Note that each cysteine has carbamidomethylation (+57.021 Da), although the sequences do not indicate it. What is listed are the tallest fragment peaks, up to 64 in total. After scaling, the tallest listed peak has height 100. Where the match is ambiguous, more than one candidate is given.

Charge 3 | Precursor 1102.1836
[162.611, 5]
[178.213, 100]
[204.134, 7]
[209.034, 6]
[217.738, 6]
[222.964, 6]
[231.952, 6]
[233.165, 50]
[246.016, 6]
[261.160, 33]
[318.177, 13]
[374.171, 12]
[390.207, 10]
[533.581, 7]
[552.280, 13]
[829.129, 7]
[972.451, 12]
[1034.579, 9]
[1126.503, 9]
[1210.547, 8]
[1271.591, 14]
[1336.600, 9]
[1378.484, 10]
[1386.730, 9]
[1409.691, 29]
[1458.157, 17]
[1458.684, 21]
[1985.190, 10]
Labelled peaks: 204.134 y2+, 318.177 y3+, 552.280 y5+, 1034.579 y9+, 1409.691 y12+, 1271.591 y21++, 1458.157 y24++, 972.451 y24+++, 261.160 b2+, 390.207 b3+, 1458.684 b23++, 233.165 a2+, 374.171 int. EPF
Potential peptides: {"FLEPFEIDDHQQVHCPYDQLQIYANGK": "90%"}
Mods: only the fixed ones | Molecular formula: C149H214N38O46S | Calculated monoisotopic mass: 3303.5295 Da | Mass error: -0.2 ppm | Share of listed intensity explained: 54% | Bonds covered: 9 of 26

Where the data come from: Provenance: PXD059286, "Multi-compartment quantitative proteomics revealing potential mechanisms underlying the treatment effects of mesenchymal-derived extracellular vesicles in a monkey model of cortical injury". Sample organism: Macaca mulatta. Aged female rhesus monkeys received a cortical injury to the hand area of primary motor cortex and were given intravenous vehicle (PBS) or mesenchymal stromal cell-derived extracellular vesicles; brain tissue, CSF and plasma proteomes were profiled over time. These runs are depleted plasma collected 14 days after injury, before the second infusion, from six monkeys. Sample conditions: material: depleted plasma; health: cortical injury of primary motor cortex; time: 14 days after injury (before second infusion). Proteins were proteolysed with trypsin. The peptide ions were fragmented by HCD; the mass spectrometer was Orbitrap Fusion Lumos.